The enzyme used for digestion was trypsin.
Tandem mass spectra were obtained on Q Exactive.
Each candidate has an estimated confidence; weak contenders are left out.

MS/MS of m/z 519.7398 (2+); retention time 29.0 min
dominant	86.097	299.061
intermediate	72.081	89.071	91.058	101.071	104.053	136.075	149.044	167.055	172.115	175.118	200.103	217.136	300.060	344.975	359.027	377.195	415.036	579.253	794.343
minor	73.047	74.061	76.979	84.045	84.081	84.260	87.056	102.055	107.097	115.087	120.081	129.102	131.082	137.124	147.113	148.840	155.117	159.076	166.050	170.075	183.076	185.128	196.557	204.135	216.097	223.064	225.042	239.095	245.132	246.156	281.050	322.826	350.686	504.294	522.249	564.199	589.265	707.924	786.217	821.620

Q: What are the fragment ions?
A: 175.118 -> y1 +R, 246.156 -> y2 +A, 377.195 -> y3 +M, 579.253 -> y5 +SD, 794.343 -> y7 +SQ, 245.132 -> b2 +ML, 217.136 -> a2, 84.045 -> imm Q-NH3, 86.097 -> imm L/I, 101.071 -> imm Q, 104.053 -> imm M

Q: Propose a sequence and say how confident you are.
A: MLSQSDMAR (high, 99%)